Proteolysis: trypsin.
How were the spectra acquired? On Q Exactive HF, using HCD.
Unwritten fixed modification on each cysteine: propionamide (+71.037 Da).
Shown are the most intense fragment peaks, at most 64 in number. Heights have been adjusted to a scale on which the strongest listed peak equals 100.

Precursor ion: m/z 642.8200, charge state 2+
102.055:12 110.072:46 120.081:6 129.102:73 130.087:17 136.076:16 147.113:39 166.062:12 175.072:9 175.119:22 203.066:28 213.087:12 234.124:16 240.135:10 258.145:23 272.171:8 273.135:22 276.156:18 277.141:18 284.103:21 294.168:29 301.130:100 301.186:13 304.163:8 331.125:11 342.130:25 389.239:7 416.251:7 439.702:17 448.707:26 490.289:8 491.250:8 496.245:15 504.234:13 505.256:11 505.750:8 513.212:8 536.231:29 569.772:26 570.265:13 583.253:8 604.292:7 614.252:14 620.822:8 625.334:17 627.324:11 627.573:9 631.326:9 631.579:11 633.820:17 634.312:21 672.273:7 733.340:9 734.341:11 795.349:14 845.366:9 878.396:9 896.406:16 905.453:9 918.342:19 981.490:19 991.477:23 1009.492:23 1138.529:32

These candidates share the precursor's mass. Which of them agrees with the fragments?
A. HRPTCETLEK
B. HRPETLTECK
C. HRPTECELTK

HRPTCETLEK, option A. Count of matched b and y ions: 14 for A, 6 for B and 8 for C.

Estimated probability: 0.95
Explained peaks:
y1 147.113
y2 276.156
y3 389.239
y4 490.289
y8 991.477
y8++ 496.245
b2 294.168
b6 795.349
b7 896.406
b7++ 448.707
b8 1009.492
b8++ 505.256
b9 1138.529
b9++ 569.772
y1-H2O 129.102
y1-NH3 130.087
y2-H2O 258.145
b2-NH3 277.141
b7-H2O 878.396
b7-H2O++ 439.702
a8 981.490
parent-H2O++ 633.820
parent-NH3++ 634.312
immonium E 102.055
immonium H 110.072